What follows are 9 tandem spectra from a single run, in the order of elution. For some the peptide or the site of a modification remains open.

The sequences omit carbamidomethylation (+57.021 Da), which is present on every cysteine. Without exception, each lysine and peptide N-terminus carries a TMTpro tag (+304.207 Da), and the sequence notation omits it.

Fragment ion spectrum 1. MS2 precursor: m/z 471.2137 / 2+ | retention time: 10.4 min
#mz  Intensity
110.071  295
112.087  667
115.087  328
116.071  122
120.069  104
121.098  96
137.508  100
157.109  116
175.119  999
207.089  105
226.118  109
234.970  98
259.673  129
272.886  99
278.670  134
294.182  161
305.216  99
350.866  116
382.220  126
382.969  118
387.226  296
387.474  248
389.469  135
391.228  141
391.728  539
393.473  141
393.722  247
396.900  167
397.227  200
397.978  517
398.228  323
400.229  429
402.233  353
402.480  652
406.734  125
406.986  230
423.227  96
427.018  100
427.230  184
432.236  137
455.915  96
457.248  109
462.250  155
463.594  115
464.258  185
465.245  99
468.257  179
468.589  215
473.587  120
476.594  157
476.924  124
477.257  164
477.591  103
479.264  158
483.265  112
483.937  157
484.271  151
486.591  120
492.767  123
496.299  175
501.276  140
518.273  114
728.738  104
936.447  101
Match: unidentified

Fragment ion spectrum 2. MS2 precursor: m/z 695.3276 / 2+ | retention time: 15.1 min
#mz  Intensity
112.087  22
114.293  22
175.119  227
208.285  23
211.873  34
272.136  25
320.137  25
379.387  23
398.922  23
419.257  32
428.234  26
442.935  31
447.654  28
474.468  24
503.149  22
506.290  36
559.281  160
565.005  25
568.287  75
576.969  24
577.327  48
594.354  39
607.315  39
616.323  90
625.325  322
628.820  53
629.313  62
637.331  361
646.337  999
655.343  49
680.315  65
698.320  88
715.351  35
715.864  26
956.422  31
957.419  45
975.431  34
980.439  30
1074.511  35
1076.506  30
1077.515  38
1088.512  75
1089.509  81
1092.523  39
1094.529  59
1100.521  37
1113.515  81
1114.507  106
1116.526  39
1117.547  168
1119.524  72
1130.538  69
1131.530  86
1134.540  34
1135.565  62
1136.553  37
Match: NSAS[+79.9663]AERDR
Assignment confidence: 0.80
Ions assigned:
y1: 175.119
b1: 419.257
b2: 506.290
b3: 577.327
y2-H2O: 272.136
y3-H2O: 428.234
y6-H3PO4: 715.351
b8-H3PO4^2+: 559.281
imm. R-NH3: 112.087

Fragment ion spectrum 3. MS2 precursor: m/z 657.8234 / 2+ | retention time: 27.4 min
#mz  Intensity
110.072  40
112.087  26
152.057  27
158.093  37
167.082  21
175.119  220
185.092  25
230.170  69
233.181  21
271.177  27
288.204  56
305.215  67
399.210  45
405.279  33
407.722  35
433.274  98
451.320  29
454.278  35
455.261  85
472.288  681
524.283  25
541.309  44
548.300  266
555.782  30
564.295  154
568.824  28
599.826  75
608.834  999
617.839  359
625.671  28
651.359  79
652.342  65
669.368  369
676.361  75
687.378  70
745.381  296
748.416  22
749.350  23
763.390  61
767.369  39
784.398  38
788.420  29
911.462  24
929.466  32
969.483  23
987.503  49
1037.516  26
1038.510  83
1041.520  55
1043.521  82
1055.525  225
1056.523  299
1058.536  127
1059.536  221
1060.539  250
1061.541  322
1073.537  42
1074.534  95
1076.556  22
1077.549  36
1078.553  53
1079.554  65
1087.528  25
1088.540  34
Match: QDQS[+79.9663]PSLR
Assignment confidence: 0.90
Elemental formula: C45[13C]7H89N14[15N]2O21P | Cleavages seen: 6 of 7 | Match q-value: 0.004
Ions assigned:
y1: 175.119
y2: 288.204
y4: 472.288
b1: 433.274
b2: 548.300
b3: 676.361
y1-NH3: 158.093
y2-NH3: 271.177
y4-H2O: 454.278
y4-NH3: 455.261
y5-H3PO4: 541.309
y6-H3PO4: 669.368
y7-H3PO4: 784.398
b4-H3PO4: 745.381
b6-H3PO4: 929.466
a1: 405.279
p-H3PO4^2+: 608.834
internal-PS-H2O: 167.082
internal-PS: 185.092
imm. R-NH3: 112.087
intact tag: 305.215

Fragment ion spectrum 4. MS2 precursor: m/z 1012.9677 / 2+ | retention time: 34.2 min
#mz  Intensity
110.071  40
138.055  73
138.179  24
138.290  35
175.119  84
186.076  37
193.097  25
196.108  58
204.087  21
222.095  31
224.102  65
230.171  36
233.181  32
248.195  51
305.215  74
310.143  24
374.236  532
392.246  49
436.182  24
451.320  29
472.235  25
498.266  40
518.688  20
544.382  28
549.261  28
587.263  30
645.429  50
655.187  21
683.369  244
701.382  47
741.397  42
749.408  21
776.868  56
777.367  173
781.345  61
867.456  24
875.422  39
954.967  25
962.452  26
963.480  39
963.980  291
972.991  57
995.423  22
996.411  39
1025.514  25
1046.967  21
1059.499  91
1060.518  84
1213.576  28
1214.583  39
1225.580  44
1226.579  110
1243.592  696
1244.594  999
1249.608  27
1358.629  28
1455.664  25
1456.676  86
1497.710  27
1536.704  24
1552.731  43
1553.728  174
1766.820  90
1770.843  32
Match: no confident match

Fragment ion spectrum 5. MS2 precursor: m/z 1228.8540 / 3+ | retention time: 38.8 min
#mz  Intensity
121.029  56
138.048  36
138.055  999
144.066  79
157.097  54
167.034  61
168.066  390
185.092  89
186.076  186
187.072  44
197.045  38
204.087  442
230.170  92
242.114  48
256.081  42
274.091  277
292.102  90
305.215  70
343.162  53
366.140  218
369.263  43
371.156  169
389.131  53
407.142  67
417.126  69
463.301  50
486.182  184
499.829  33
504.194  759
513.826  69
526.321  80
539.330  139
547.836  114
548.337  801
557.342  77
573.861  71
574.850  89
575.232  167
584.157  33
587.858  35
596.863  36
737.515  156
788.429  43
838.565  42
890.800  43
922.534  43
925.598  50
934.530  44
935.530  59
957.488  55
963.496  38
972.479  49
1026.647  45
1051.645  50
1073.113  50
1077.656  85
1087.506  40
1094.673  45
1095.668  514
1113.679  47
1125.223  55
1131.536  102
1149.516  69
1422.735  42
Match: no peptide assigned

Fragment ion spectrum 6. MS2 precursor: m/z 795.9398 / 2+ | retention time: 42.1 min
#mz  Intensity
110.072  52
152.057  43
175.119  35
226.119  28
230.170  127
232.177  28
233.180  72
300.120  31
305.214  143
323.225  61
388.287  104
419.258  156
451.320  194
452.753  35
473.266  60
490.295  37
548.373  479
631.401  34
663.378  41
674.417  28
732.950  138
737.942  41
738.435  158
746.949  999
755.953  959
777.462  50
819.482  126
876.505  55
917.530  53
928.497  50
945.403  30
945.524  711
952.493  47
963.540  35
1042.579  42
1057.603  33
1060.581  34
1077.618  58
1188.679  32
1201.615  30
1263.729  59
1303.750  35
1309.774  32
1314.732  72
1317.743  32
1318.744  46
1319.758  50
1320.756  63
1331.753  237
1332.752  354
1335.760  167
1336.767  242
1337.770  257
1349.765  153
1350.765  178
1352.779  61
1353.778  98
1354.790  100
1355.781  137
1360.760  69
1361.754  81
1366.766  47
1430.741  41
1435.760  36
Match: NPFRGS[+79.9663]PK
Assignment confidence: 0.85
Elemental formula: C56[13C]14H114N15[15N]4O20P | Cleavages seen: 6 of 7 | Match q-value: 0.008 | Protein's organism: Homo sapiens
Ions assigned:
y1: 451.320
y2: 548.373
y5: 928.497
b1: 419.258
b3: 663.378
b4: 819.482
b5: 876.505
y4-H3PO4: 674.417
b6-H3PO4: 945.524
b6-H3PO4^2+: 473.266
b7-H3PO4: 1042.579
p-H3PO4^2+: 746.949
intact tag: 305.214

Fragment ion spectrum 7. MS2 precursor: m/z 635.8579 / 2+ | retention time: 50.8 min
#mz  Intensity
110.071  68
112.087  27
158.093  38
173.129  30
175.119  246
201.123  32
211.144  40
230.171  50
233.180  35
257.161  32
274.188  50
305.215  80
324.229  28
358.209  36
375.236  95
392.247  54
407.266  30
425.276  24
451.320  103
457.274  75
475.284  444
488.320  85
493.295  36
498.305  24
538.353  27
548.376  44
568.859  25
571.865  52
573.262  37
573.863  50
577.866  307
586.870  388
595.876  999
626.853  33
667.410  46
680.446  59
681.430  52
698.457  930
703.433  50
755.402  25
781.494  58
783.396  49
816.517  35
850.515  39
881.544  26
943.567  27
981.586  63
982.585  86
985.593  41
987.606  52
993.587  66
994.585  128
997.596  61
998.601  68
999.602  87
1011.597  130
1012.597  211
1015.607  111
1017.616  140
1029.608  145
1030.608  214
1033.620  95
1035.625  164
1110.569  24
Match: SIPT[+79.9663]LISR
Assignment confidence: 0.55
Ions assigned:
y1: 175.119
y3: 375.236
y4: 488.320
b1: 392.247
b4: 783.396
y1-NH3: 158.093
y3-NH3: 358.209
y7-H3PO4: 781.494
a4: 755.402
p-H3PO4^2+: 586.870
p-H2O^2+: 626.853
imm. R-NH3: 112.087
intact tag: 305.215

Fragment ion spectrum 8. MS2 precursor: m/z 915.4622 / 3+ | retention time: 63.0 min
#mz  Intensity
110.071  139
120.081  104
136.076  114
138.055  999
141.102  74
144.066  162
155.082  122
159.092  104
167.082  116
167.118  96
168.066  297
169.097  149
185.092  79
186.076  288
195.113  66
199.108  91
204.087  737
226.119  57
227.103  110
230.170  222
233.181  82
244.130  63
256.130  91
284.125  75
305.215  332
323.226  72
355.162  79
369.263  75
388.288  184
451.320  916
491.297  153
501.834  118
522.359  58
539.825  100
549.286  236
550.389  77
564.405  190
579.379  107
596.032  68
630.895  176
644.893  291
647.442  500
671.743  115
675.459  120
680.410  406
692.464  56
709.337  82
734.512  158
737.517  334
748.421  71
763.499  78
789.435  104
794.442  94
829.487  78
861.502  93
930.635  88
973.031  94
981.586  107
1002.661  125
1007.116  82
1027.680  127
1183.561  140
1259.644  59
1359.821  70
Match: unidentified

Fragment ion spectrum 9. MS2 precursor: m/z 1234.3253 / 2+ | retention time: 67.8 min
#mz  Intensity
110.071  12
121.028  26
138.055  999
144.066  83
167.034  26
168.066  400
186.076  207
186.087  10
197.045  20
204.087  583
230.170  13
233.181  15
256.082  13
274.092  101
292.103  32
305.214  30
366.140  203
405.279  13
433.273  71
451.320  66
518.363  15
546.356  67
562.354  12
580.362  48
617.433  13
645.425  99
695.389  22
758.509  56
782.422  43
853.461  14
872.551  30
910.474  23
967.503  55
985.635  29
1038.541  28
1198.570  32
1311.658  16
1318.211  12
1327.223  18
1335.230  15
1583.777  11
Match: QVLLPPKKLSK
Assignment confidence: 0.50
Ions assigned:
y1: 451.320
b1: 433.273
b3: 645.425
b4: 758.509
a1: 405.279
a3: 617.433
intact tag: 305.214

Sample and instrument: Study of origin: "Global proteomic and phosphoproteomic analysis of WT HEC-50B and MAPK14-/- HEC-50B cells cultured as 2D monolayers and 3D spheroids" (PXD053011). The sample was taken from Homo sapiens. CSK lysis, reduction/alkylation, LysC/trypsin digestion, TMTpro 16plex labelling, pooling, high pH reversed-phase fractionation, Fe-NTA phosphopeptide enrichment; nanoLC on Aurora C18, 100 min gradient, Orbitrap Exploris 480 turboTMTpro, HCD. Experimental condition: strain: HEC-50B; material: cells; time: 12 days culture; extract: phosphopeptides (Fe-NTA enrichment); mixed conditions: wild type and MAPK14 knockout, 2D monolayer and 3D spheroid; fraction: 3. The peptides result from digestion with trypsin. Acquisition: HCD on Orbitrap Exploris 480.